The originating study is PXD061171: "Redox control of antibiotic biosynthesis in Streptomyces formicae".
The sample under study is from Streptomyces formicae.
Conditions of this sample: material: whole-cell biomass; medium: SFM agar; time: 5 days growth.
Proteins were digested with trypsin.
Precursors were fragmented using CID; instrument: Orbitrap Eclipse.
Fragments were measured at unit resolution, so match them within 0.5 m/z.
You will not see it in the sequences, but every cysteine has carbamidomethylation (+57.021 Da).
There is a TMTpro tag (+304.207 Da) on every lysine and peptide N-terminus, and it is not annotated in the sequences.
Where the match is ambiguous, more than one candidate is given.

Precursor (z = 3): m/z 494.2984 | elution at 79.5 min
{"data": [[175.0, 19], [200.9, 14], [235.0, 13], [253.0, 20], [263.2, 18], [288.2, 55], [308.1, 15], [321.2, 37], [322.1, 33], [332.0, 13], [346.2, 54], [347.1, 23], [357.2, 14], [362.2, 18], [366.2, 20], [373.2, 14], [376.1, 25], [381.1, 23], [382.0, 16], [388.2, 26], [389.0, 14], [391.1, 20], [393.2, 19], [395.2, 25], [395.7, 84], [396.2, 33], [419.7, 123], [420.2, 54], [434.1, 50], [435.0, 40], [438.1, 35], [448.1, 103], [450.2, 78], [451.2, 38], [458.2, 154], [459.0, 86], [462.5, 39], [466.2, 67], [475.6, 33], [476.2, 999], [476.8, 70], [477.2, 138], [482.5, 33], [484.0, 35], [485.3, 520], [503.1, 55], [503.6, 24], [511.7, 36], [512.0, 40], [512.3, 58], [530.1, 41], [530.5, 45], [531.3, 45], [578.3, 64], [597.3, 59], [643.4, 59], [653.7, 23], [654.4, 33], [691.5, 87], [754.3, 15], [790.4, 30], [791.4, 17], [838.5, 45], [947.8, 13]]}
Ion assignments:
288.2  y2
643.4  y5
790.4  y6
395.7  y6^2
578.3  b3
691.5  b4
838.5  b5
419.7  b5^2
476.2  b6^2
597.3  b8^2
512.3  y4-H2O
791.4  y6+i
Leading candidate: TTAIFINQLR (very likely, 90%)
Molecular formula: C61[13C]7H114N16[15N]2O18; Precursor error: -0.0 ppm; Bond coverage: 5 of 9; From protein: Protein RecA (recA, A0ABY3WGF8); Residues: 187-196; Protein's organism: Streptomyces formicae; Observed mass: 1479.873 Da; Order not fixed by the main ion series: T1-A3, N7-Q8, L9-R10